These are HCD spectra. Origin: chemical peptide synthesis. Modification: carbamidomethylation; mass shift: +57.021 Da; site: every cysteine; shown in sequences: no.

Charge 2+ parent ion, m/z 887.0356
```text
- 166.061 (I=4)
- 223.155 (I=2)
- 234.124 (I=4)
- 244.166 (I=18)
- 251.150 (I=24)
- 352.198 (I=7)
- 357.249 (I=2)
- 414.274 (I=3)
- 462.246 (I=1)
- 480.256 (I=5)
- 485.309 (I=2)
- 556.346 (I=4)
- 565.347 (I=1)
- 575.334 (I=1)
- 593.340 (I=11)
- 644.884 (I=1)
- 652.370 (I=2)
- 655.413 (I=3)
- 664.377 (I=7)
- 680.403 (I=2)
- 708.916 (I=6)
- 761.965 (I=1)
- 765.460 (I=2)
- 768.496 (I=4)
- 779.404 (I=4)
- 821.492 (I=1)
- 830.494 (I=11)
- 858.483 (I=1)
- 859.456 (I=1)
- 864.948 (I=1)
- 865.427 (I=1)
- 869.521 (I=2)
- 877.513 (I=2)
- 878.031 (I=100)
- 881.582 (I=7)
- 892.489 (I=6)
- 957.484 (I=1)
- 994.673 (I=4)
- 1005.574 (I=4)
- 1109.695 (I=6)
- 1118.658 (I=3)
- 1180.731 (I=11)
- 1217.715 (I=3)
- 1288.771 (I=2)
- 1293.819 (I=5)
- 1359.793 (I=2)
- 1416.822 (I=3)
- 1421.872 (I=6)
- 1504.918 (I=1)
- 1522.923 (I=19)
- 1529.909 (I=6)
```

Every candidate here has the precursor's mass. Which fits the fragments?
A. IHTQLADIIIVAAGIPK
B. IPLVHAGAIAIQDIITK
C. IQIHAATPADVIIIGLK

A (IHTQLADIIIVAAGIPK). Matched ions (b and y): 34 for A, 1 for B and 1 for C.

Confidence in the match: very high, 99%
What each peak is:
223.155 → a2
244.166 → y2
251.150 → b2
352.198 → b3
357.249 → y3
414.274 → y4
462.246 → b4-H2O
480.256 → b4
485.309 → y5
556.346 → y6
565.347 → a5
575.334 → b5-H2O
593.340 → b5
644.884 → b12 2+
655.413 → y7
664.377 → b6
680.403 → b13 2+
708.916 → b14 2+
761.965 → y15 2+
765.460 → b15 2+
768.496 → y8
779.404 → b7
821.492 → y16-H2O 2+
830.494 → y16 2+
878.031 → prec-H2O 2+
881.582 → y9
892.489 → b8
994.673 → y10
1005.574 → b9
1109.695 → y11
1118.658 → b10
1180.731 → y12
1217.715 → b11
1288.771 → b12
1293.819 → y13
1359.793 → b13
1416.822 → b14
1421.872 → y14
1504.918 → y15-H2O
1522.923 → y15
1529.909 → b15